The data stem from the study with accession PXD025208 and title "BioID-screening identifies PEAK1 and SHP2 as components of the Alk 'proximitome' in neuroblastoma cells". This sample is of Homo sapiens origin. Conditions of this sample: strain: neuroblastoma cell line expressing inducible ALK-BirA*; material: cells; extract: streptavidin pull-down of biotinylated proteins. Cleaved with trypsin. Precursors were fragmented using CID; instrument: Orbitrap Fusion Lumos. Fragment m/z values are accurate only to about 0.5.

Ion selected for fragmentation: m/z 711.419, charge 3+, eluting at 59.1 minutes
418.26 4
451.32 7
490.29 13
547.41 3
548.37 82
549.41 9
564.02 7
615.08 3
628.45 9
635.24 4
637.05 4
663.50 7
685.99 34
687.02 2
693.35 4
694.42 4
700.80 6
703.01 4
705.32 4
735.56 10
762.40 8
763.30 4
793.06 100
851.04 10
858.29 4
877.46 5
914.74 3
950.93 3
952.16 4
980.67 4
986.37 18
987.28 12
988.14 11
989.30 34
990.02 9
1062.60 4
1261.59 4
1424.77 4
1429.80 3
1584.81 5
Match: [TMTpro]-IK[TMTpro]EFEDVDPK[TMTpro] [99%]
PTMs: a TMTpro tag on the N-terminus, a TMTpro tag on K2 and a TMTpro tag on K10 | Theoretical neutral mass: 2131.2347 Da | Matched intensity: 66% | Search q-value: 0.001 | Protein's organism: Homo sapiens | Order taken from the database: K2-E3
Fragment annotation: y1 (451.32), y2 (548.37), y3 (663.50), y4 (762.40), y5 (877.46), y9++ (858.29), b1 (418.26), b3++ (490.29), b4++ (564.02), b5++ (628.45), b6++ (685.99), b7++ (735.56), b8 (1584.81), b8++ (793.06), y2 iso1 (549.41), y4 iso1 (763.30)